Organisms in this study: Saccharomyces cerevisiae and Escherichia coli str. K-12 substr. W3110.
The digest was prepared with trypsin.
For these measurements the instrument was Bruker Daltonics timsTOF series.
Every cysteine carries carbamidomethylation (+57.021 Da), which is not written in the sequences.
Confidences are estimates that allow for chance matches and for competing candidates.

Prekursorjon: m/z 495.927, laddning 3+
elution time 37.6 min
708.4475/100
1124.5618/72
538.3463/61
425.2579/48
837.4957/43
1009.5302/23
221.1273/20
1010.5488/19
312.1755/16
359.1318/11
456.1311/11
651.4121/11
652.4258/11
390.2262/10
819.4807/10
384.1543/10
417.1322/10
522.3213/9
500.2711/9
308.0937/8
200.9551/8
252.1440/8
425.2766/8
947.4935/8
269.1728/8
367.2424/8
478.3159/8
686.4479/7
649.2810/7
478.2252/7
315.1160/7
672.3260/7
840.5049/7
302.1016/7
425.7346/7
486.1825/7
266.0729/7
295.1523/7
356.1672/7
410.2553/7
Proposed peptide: TFIDGDEGILLHR, probability 99%
Molecular formula: C66H104N18O21; Calculated mass: 1484.7623 Da; Bonds covered: 7 of 12; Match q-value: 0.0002; Organism: Escherichia coli; Observed mass: 1484.759 Da; Specificity: one end was not made by the enzyme
Ions assigned:
708.4475/100 [y6]
1124.5618/72 [y10]
538.3463/61 [y4]
425.2579/48 [y3]
837.4957/43 [y7]
1009.5302/23 [y9]
221.1273/20 [a2]
1010.5488/19 [n/a]
312.1755/16 [y2]
359.1318/11 [n/a]
456.1311/11 [n/a]
651.4121/11 [n/a]
652.4258/11 [n/a]
390.2262/10 [n/a]
819.4807/10 [y7-H2O]
384.1543/10 [n/a]
417.1322/10 [n/a]
522.3213/9 [n/a]
500.2711/9 [n/a]
308.0937/8 [n/a]
200.9551/8 [n/a]
252.1440/8 [n/a]
425.2766/8 [n/a]
947.4935/8 [n/a]
269.1728/8 [n/a]
367.2424/8 [n/a]
478.3159/8 [n/a]
686.4479/7 [n/a]
649.2810/7 [b6]
478.2252/7 [n/a]
315.1160/7 [n/a]
672.3260/7 [n/a]
840.5049/7 [n/a]
302.1016/7 [n/a]
425.7346/7 [n/a]
486.1825/7 [n/a]
266.0729/7 [n/a]
295.1523/7 [y2-NH3]
356.1672/7 [n/a]
410.2553/7 [n/a]